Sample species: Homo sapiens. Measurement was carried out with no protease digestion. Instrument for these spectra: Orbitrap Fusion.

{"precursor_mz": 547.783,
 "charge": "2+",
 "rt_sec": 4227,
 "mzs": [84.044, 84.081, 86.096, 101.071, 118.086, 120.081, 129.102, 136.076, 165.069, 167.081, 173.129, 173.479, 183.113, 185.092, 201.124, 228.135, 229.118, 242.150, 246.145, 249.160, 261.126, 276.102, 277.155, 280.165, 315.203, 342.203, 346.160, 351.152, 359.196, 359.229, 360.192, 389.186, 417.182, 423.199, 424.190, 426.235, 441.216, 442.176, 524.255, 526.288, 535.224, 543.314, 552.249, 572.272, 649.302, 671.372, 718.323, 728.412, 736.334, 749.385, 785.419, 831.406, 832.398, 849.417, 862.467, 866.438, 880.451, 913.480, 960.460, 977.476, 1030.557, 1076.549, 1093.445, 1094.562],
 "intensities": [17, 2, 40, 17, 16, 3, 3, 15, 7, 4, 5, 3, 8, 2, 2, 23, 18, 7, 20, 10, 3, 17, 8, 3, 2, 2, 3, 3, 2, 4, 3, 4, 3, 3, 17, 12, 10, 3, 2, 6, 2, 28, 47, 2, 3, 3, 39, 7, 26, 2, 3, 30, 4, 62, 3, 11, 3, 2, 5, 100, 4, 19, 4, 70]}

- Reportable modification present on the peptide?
  Yes, namely oxidation on M3.

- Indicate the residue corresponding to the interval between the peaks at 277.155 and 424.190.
  The difference is 147.035, which corresponds to methionine (M) with oxidation, residue mass 147.035.

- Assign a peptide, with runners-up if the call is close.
  1. YLM(ox)QPSLQV (confident)

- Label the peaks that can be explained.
  84.04 immonium Q-NH3, 86.10 immonium L/I, 101.07 immonium Q, 118.09 y1, 136.08 immonium Y, 167.08 int PS-H2O, 173.13 int SL-CO, 183.11 int SL-H2O, 185.09 int PS, 201.12 int SL, 228.14 y2-H2O, 229.12 y2-NH3, 242.15 int LQ, 246.15 y2, 249.16 a2, 261.13 int LM(ox), 276.10 int M(ox)Q, 277.16 b2, 342.20 y3-NH3, 359.23 y3, 360.19 b3-CH4SO, 389.19 int LM(ox)Q, 424.19 b3, 426.24 int QPSL, 524.26 a4, 526.29 y5-NH3, 535.22 b4-NH3, 543.31 y5, 552.25 b4, 649.30 b5, 671.37 y6, 718.32 b6-H2O, 736.33 b6, 785.42 b7-CH4SO, 831.41 b7-H2O, 832.40 b7-NH3, 849.42 b7, 913.48 y8-H2O, 977.48 b8, 1094.56 prec